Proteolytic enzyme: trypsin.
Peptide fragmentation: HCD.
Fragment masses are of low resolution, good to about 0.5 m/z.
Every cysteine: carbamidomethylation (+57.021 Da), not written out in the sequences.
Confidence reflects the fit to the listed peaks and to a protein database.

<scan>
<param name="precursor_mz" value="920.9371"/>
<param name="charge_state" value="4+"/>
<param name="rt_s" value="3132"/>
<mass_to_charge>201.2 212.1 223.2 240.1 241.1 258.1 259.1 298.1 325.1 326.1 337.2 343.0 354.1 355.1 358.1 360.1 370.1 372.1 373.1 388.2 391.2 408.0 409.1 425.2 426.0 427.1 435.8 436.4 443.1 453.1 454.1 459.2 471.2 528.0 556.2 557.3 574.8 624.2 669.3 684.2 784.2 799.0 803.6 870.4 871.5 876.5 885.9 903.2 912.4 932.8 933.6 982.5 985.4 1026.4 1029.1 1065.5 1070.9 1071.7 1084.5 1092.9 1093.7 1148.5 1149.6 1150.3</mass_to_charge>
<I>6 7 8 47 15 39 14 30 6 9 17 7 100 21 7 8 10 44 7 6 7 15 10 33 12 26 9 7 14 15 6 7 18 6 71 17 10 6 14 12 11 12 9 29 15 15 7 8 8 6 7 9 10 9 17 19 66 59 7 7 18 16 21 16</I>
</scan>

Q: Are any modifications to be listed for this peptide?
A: No.

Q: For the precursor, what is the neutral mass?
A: The m/z less the proton mass (1.00728), all multiplied by 4, is 3679.719 Da.

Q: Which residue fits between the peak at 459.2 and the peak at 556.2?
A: Observed 97.0, residue mass 97.1, matched to proline (P).

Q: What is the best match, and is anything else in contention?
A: EQNVPAEEEIDELENESEHIVVYDGEKPVGAGR (very high)

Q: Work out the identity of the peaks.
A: b2-18 at 240.1 | b2 at 258.1 | b3-18 at 354.1 | y4 at 360.1 | b3 at 372.1 | b3 isotope at 373.1 | y9^2+ at 435.8 | b4-18 at 453.1 | y5 at 459.2 | b4 at 471.2 | y6 at 556.2 | y6 isotope at 557.3 | y11^2+ at 574.8 | y12^2+ at 624.2 | y15^2+ at 799.0 | y9 at 870.4 | y9 isotope at 871.5 | y24^3+ at 885.9 | y10 at 985.4 | b9 at 1026.4 | y29^3+ at 1070.9 | y20^2+ at 1092.9 | y11 at 1148.5 | y21^2+ at 1149.6

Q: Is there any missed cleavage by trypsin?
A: Zero missed sites.

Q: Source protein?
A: Uncharacterized N-acetyltransferase YjcF (yjcF, O31628), residues 26 to 58.

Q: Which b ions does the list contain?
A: b2, b3, b4 and b9.

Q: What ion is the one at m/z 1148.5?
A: mz=1148.5; ion=y11; description=the last 11 residues (YDGEKPVGAGR), charge 1+